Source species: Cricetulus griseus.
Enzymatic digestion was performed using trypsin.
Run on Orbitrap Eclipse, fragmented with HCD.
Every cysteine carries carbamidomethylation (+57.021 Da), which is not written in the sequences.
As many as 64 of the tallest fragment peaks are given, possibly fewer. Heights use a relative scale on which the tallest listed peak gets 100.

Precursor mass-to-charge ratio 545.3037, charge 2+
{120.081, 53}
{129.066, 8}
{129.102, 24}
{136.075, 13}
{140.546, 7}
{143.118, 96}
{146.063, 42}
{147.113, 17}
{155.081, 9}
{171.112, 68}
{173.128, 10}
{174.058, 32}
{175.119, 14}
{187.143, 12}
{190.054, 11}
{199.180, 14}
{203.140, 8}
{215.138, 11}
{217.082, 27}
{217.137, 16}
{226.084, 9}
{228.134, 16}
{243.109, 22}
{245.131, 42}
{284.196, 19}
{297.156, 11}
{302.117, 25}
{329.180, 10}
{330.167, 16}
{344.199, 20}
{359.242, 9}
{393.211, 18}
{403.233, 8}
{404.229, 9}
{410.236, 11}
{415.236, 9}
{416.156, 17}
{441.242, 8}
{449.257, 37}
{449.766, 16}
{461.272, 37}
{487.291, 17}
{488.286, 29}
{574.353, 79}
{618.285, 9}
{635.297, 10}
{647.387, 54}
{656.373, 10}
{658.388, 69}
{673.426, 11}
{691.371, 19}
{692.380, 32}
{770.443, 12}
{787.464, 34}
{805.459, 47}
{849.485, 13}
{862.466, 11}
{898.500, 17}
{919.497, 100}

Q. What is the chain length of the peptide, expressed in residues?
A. Residue count: 11.

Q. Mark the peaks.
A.
mz,ion
175.119,y1 +R
359.242,y3 +LA
488.286,y4 +E
658.388,y6 +GL
805.459,y7 +F
403.233,y7++
862.466,y8 +G
919.497,y9 +G
171.112,b2 +GL
228.134,b3 +G
143.118,a2
120.081,F immonium

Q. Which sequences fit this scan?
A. GLGGFGLELAR
How sure: 99%

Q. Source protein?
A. Fatty acid synthase (Fasn, G3GXD7), residues 1884 to 1894; it is shared, with other genes numbering 2.